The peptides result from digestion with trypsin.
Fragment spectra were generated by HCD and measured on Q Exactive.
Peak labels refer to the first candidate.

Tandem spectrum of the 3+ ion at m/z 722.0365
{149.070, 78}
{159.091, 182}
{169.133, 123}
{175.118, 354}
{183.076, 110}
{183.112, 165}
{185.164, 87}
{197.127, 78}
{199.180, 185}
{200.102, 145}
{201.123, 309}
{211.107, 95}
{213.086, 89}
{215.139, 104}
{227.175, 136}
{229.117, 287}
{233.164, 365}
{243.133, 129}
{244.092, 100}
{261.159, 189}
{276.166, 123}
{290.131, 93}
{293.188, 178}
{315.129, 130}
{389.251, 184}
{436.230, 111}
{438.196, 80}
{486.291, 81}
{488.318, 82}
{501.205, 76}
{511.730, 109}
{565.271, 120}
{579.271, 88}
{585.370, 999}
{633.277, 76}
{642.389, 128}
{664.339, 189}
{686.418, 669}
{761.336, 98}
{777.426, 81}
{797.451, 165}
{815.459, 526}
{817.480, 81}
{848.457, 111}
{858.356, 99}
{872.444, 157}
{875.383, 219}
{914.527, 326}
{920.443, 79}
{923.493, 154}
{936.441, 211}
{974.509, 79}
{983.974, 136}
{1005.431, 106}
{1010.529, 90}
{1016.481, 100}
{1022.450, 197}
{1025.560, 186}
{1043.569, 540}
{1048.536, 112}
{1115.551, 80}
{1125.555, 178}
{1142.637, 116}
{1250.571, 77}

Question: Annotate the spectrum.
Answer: int. PV-CO 169.133, y(1) 175.118, int. PV 197.127, int. VE-CO 201.123, int. VE-H2O 211.107, int. LT 215.139, int. VE 229.117, a(2) 233.164, int. LE 243.133, int. DQ 244.092, b(2) 261.159, y(2) 276.166, y(5)++ 293.188, y(3) 389.251, y(4) 488.318, y(5) 585.370, y(6) 686.418, b(6) 761.336, y(7)-H2O 797.451, y(7) 815.459, b(7)-NH3 858.356, b(7) 875.383, y(8) 914.527, b(8)-NH3 1005.431, b(8) 1022.450, y(9)-H2O 1025.560, y(9) 1043.569, y(10) 1142.637, b(10) 1250.571

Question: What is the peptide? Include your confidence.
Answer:
- FLEDQQNFVEVETPVLTR (99%)